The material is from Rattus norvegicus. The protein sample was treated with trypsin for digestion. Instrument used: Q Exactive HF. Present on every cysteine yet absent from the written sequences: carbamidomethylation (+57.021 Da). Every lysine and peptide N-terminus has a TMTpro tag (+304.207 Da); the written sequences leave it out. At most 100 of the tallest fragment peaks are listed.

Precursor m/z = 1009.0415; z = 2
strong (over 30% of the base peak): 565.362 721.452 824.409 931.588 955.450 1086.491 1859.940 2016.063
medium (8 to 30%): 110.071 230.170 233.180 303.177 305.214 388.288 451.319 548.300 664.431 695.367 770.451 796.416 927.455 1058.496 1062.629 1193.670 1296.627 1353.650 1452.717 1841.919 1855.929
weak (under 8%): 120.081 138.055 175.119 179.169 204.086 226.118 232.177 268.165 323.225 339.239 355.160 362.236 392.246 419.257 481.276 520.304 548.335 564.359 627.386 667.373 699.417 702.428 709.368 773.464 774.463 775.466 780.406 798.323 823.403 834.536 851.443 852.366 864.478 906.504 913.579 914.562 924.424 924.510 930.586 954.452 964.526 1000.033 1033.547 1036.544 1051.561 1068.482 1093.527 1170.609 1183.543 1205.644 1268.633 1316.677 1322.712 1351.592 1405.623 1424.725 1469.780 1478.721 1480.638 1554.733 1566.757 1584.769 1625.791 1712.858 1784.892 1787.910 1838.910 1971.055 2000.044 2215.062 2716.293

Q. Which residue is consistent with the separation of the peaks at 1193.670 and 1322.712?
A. The gap equals 129.042 and corresponds to glutamate (E), which has a residue mass of 129.043.

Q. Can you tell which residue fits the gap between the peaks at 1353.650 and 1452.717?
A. It works out to 99.067, which fits valine (V) (residue mass 99.068).

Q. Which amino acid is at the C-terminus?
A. Lysine, written K.

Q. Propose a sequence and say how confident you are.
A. GGEFEMMPLGVNK
Confidence: 99%

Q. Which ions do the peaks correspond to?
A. y6 at 931.588 | b7 at 1086.491 | b6 at 955.450 | b5 at 824.409 | y4 at 721.452 | y2 at 565.362 | y1 at 451.319 | y7 at 1062.629 | b3 at 548.300 | a7 at 1058.496 | b9 at 1296.627 | tag ion at 305.214 | b4 at 695.367 | b10 at 1353.650 | a6 at 927.455 | b11 at 1452.717 | y3 at 664.431 | y8 at 1193.670 | a5 at 796.416 | b1 at 362.236 | b12 at 1566.757 | y5 at 834.536 | precursor-H2O(2+) at 1000.033 | a4 at 667.373 | y6-NH3 at 914.562 | a3 at 520.304 | y9 at 1322.712 | y10 at 1469.780 | b8 at 1183.543 | a9 at 1268.633 | b2 at 419.257 | b7-H2O at 1068.482 | int. PLG at 268.165 | y2-NH3 at 548.335 | F immonium at 120.081 | a11 at 1424.725 | int. PLGVN at 481.276

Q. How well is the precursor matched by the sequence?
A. Calculated m/z 1009.0408 implies an error of +0.7 ppm.

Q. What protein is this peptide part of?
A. Murinoglobulin-1 (Mug1, Q03626), residues 710 to 722.

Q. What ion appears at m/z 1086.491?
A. Peak m/z 1086.491 -> b7: the first 7 residues (GGEFEMM), charge 1+.